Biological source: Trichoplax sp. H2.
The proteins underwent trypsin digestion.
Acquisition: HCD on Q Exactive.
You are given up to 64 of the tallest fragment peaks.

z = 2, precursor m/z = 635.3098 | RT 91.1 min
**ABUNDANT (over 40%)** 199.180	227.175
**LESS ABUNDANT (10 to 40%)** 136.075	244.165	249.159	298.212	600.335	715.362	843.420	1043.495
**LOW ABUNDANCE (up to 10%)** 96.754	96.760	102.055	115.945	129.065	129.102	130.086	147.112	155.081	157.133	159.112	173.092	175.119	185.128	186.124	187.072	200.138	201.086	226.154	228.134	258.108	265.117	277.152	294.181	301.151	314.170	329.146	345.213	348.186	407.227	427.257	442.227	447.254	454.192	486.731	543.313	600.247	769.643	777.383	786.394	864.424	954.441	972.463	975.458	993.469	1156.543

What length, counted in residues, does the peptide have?
Its length is 11 residues.

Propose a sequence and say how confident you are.
LYESC[Carbamidomethyl]GIVNSK
Conf.: confident

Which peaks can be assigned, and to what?
147.112 (y1), 348.186 (y3), 447.254 (y4), 777.383 (y7), 864.424 (y8), 993.469 (y9), 1156.543 (y10), 277.152 (b2), 129.102 (y1-H2O), 130.086 (y1-NH3), 543.313 (y5-NH3), 600.335 (y6-NH3), 975.458 (y9-H2O), 249.159 (a2), 301.151 (int(VNS)), 102.055 (imm. E), 136.075 (imm. Y)